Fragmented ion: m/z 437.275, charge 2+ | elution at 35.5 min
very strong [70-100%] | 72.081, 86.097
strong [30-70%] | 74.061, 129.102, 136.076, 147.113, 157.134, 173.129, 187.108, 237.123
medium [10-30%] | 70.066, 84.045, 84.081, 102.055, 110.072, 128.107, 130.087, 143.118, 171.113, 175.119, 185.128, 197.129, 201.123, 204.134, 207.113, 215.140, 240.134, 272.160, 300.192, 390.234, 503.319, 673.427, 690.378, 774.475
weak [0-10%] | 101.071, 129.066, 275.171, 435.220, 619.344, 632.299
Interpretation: VTGILK[+58.0055]GK
Estimated confidence: favoured
Observed mass: 872.535 Da
Fragment ions:
imm(V)	72.081
imm(L/I)	86.097
y1-H2O	129.102
a2	173.129
y2-NH3	187.108
y1	147.113
imm(T)	74.061
y6	673.427
imm(K-NH3)	84.081
internal GI-CO	143.118
b2	201.123
y3	390.234
y4	503.319
y1-NH3	130.087
y5-NH3^2	300.192
y7	774.475
y2	204.134
b3-H2O	240.134
internal GI	171.113
internal TGI	272.160

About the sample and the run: The study's record names Caenorhabditis elegans and Homo sapiens. The digestion used trypsin. Measured on Q Exactive HF (HCD).